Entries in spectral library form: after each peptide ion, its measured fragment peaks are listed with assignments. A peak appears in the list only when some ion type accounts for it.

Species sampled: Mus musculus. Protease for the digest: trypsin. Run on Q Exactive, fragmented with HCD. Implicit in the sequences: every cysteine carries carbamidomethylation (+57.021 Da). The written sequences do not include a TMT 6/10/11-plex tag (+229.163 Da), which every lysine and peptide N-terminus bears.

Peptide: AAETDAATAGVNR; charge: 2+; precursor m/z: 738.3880
112.09|103 (imm. R-NH3)
158.09|121 (y1-NH3)
175.12|471 (y1)
230.17|999 (whole tag)
272.14|198 (y2-NH3)
273.21|303 (a1)
301.21|487 (b1)
344.25|96 (a2)
372.24|283 (b2)
445.25|88 (y4)
473.29|125 (a3)
501.29|342 (b3)
516.29|83 (y5)
602.33|87 (b4)
617.34|80 (y6)
688.37|75 (y7)
717.36|682 (b5)
729.38|81 (p-H2O 2+)
729.88|87 (p-H2O 2+ iso1)
759.41|597 (y8)
788.40|192 (b6)
859.44|161 (b7)
874.44|61 (y9)
942.47|107 (b8-H2O)
975.48|96 (y10)
1031.52|61 (b9)
1088.54|116 (b10)
1175.56|110 (y12)
ID confidence: 0.99

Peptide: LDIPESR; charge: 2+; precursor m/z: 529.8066
102.06|81 (imm. E)
112.09|79 (imm. R-NH3)
158.09|155 (y1-NH3)
175.12|324 (y1)
199.11|43 (internal PE-CO)
227.10|109 (internal PE)
230.17|641 (whole tag)
244.14|46 (y2-H2O)
245.12|114 (y2-NH3)
262.15|863 (y2)
314.14|42 (internal PES)
315.26|137 (a1)
343.25|218 (b1)
458.28|999 (b2)
471.22|122 (y4-NH3)
488.25|117 (y4)
520.80|33 (p-H2O 2+)
543.37|52 (a3)
571.37|328 (b3)
583.32|32 (y5-H2O)
584.31|27 (y5-NH3)
601.33|487 (y5)
668.42|47 (b4)
716.36|35 (y6)
769.47|45 (a5)
797.46|83 (b5)
ID confidence: 0.99

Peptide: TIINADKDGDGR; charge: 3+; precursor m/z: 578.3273
112.09|32 (imm. R-NH3)
158.09|93 (y1-NH3)
175.12|120 (y1)
215.11|90 (y2-NH3)
230.17|372 (whole tag)
232.14|999 (y2)
303.22|42 (a1)
331.22|171 (b1)
404.19|208 (y4)
416.31|64 (a2)
426.29|27 (b2-H2O)
438.74|212 (y6 2+)
444.30|232 (b2)
473.29|92 (internal DK)
557.39|109 (b3)
588.32|19 (internal DKD)
645.34|150 (y10 2+)
665.39|45 (b8 2+)
665.89|52 (b8 2+ iso1)
671.43|112 (b4)
742.47|31 (b5)
751.42|50 (b10 2+)
751.92|51 (b10 2+ iso1)
857.49|95 (b6)
876.48|24 (y6)
ID confidence: 0.99

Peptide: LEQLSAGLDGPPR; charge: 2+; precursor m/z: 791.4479
102.06|34 (imm. E)
112.09|55 (imm. R-NH3)
158.09|61 (y1-NH3)
175.12|290 (y1)
230.17|643 (whole tag)
255.15|66 (y2-NH3)
272.17|37 (y2)
315.26|133 (a1)
343.25|147 (b1)
352.20|56 (y3-NH3)
409.22|88 (y4-NH3)
426.25|999 (y4)
444.30|48 (a2)
472.30|156 (b2)
572.36|35 (a3)
600.36|169 (b3)
636.35|34 (y6-H2O)
685.44|38 (a4)
713.44|51 (b4)
800.48|50 (b5)
869.45|43 (y9)
928.53|53 (b7)
1156.64|84 (b9)
ID confidence: 0.99